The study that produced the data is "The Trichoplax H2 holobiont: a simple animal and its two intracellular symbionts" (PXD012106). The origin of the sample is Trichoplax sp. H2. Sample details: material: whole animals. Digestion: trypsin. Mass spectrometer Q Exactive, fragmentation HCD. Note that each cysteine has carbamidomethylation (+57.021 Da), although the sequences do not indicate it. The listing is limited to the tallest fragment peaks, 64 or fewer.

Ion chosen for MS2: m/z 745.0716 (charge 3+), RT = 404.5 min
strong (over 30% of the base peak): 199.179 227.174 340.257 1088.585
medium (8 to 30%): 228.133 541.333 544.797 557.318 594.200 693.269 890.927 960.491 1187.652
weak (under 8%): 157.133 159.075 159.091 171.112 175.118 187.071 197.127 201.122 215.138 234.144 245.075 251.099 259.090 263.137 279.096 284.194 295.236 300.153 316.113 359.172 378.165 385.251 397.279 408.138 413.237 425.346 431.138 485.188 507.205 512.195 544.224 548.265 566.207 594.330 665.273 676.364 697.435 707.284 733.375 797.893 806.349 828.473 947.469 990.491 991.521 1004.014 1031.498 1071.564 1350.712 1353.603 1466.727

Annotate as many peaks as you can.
{"234.14": "y2", "541.33": "y5", "697.44": "y6", "828.47": "y7", "1088.59": "y9", "544.80": "y9++", "1187.65": "y10", "594.33": "y10++", "1350.71": "y11", "733.38": "y12++", "797.89": "y13++", "890.93": "y15++", "947.47": "y16++", "1004.01": "y17++", "227.17": "b2", "340.26": "b3", "1071.56": "y9-NH3", "199.18": "a2", "159.08": "GE-CO internal", "171.11": "IG internal", "187.07": "GE internal", "197.13": "VP internal", "201.12": "LS internal", "245.08": "ED internal", "251.10": "DY-CO internal", "259.09": "EE internal", "263.14": "YV internal", "279.10": "DY internal", "284.19": "LIG internal", "300.15": "IGE internal", "316.11": "GEE internal", "378.17": "DYV internal", "397.28": "LLIG internal", "408.14": "EDY internal", "413.24": "LIGE internal", "431.14": "GEED internal", "507.21": "EDYV internal", "548.27": "PYMR internal"}

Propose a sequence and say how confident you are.
ILLIGEEDYVPYMRPPLSK [confident, 99%]

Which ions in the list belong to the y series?
y2, y5, y6, y7, y9, y10, y11, y12, y13, y15, y16 and y17.

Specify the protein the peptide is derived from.
Uncharacterized protein (TRIADDRAFT_33763, B3SD55, Trichoplax adhaerens), residues 54 to 72.